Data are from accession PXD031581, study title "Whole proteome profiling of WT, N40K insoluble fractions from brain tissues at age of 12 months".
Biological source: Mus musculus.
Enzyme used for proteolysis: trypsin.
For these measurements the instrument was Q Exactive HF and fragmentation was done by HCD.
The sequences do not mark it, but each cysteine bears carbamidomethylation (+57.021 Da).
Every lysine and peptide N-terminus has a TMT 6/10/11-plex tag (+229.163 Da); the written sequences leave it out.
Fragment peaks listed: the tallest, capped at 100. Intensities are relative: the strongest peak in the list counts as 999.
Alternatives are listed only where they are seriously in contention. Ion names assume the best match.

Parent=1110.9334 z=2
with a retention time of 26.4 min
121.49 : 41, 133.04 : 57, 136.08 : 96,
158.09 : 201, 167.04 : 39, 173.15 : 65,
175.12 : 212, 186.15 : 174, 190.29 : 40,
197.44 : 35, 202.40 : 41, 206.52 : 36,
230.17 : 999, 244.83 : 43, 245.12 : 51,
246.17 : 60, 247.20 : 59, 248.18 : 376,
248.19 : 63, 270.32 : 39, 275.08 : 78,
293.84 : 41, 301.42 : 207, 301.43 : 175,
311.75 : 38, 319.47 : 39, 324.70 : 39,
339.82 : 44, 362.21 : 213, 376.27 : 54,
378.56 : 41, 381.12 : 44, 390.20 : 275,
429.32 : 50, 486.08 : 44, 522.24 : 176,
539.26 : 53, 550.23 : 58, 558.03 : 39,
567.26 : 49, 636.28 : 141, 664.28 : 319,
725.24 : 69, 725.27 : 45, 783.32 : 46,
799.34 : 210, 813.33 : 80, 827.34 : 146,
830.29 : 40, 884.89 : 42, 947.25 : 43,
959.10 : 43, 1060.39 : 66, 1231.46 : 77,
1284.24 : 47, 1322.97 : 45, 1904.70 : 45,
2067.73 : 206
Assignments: Imm-C(cam) (133.04), Imm-Y (136.08), y_1-NH3 (158.09), y_1 (175.12), cleaved tag (230.17), y_2-NH3 (245.12), CGG internal (275.08), a_1 (362.21), CGY internal (381.12), b_1 (390.20), a_2 (522.24), y_5 (539.26), b_2 (550.23), a_3 (636.28), b_3 (664.28), a_4 (799.34), y_8 (813.33), b_4 (827.34), y_10 (1060.39), y_12 (1231.46)
Matches:
* CCNYYGNSCGGCGYGSR - confident, 99%
Molecular formula: C85[13C]4H130N27[15N]O31S4 | Theoretical neutral mass: 2219.8444 Da | Explained intensity: 57% | Bond coverage: 9 of 16 | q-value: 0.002 | Source protein: Keratin-associated protein 21-1 (Krtap21-1, Q925H4)